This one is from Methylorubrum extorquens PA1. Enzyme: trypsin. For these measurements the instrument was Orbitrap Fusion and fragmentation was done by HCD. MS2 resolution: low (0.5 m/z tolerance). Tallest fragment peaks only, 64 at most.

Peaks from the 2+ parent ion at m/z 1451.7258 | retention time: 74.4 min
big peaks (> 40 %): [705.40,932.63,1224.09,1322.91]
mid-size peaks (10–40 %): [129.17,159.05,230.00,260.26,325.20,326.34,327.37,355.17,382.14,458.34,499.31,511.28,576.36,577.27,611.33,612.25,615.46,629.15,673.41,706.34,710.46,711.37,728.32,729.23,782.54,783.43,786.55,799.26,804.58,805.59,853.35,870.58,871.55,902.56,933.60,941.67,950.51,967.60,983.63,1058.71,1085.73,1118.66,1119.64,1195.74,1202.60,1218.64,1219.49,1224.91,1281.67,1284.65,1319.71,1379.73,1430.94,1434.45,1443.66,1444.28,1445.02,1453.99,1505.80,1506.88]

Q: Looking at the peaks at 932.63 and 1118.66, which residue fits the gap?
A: The spacing of 186.03 matches tryptophan (W), whose residue mass is 186.08.

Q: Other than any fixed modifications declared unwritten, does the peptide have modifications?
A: No reportable modification.

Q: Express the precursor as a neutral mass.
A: From (m/z − 1.00728) × 2 we get 2901.437 Da.

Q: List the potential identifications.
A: TQLDGNVAALNAETGETVWKVENSDIK, probability 98%

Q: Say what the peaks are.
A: 129.17: y(1)-H2O, 159.05: Imm-W, 230.00: b(2), 260.26: y(2), 325.20: b(3)-H2O, 458.34: b(4), 576.36: y(5), 611.33: b(6)-H2O, 629.15: b(6), 705.40: y(6), 706.34: y(6) isotope, 710.46: b(7)-H2O, 711.37: b(7)-NH3, 728.32: b(7), 782.54: b(8)-NH3, 786.55: y(7)-H2O, 799.26: b(8), 804.58: y(7), 805.59: y(7) isotope, 853.35: b(9)-NH3, 870.58: b(9), 932.63: y(8), 933.60: y(8) isotope, 983.63: b(10), 1118.66: y(9)